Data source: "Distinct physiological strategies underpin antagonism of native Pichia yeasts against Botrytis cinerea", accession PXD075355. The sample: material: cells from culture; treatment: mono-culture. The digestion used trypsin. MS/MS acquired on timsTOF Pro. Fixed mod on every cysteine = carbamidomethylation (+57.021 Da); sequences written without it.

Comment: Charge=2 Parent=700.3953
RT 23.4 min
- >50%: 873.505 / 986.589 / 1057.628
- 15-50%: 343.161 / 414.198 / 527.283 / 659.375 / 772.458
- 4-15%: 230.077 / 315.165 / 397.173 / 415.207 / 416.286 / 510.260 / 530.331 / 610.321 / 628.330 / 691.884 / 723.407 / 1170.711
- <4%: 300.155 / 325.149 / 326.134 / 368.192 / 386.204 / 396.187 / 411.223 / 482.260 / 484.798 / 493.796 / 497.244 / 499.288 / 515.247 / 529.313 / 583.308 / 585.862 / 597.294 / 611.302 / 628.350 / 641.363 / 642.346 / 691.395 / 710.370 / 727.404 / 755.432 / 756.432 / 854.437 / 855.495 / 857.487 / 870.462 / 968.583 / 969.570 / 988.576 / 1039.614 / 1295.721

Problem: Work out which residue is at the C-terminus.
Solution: It is lysine (K).

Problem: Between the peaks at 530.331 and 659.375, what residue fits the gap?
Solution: Spacing 129.044 -> glutamate (E), residue mass 129.043.

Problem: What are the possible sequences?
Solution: {"NDLAITLENGVLK": "secure, 99%"}

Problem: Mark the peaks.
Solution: 230.077 is b2 | 300.155 is DLA internal | 315.165 is a3 | 325.149 is b3-H2O | 326.134 is b3-NH3 | 343.161 is b3 | 386.204 is a4 | 396.187 is b4-H2O | 397.173 is b4-NH3 | 414.198 is b4 | 416.286 is y4 | 484.798 is y9-H2O++ | 493.796 is y9++ | 499.288 is a5 | 510.260 is b5-NH3 | 527.283 is b5 | 529.313 is y10++ | 530.331 is y5 | 585.862 is y11++ | 610.321 is b6-H2O | 611.302 is b6-NH3 | 628.330 is b6 | 641.363 is y6-H2O | 642.346 is y6-NH3 | 659.375 is y6 | 691.395 is precursor-H2O++ | 691.884 is precursor-NH3++ | 723.407 is b7-H2O | 755.432 is y7-NH3 | 772.458 is y7 | 855.495 is y8-H2O | 870.462 is b8 | 873.505 is y8 | 968.583 is y9-H2O | 969.570 is y9-NH3 | 986.589 is y9 | 1039.614 is y10-H2O | 1057.628 is y10 | 1170.711 is y11

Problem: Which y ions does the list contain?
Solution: y4, y5, y6, y7, y8, y9, y10 and y11.